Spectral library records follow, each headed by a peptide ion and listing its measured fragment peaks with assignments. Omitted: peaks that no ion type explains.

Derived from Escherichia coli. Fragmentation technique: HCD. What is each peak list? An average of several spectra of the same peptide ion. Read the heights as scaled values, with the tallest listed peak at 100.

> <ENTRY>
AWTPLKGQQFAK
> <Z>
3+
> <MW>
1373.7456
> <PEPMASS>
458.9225
#Product m/z, I(rel), Ion
101.072, 13, immonium Q
120.082, 58, immonium F
129.103, 100, y1-H2O+
130.087, 19, y1-NH3+
147.114, 36, y1+
159.093, 32, immonium W
201.125, 25, y2-NH3+
218.152, 18, y2+
230.131, 55, a2+
258.125, 55, b2+
339.537, 15, y9+++
365.221, 8, y3+
403.733, 18, y7++
508.802, 81, y9++
550.321, 15, y10-H2O++
559.327, 41, y10++
678.362, 56, y6+
806.457, 50, y7+
919.544, 23, y8+
Confidence in the match: 99%

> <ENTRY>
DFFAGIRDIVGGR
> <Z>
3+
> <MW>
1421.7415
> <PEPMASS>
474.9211
#Product m/z, I(rel), Ion
112.088, 3, immonium R-NH3
120.082, 63, immonium F
143.119, 5, GI-CO internal
158.094, 4, y1-NH3+
171.114, 2, GI internal
175.120, 10, y1+
191.119, 6, FA-CO internal
219.114, 3, FA internal
235.109, 87, a2+
245.094, 2, b2-H2O+
263.105, 18, b2+
272.137, 4, y3-NH3+
276.137, 2, FAG internal
289.164, 6, y3+
386.727, 2, y7++
388.233, 6, y4+
410.173, 2, b3+
443.270, 3, y8++
471.781, 30, y9++
498.787, 3, y10-NH3++
501.318, 6, y5+
507.300, 60, y10++
572.324, 4, y11-NH3++
580.834, 100, y11++
616.345, 5, y6+
755.419, 4, y7-NH3+
925.528, 4, y9-NH3+
Confidence in the match: 99%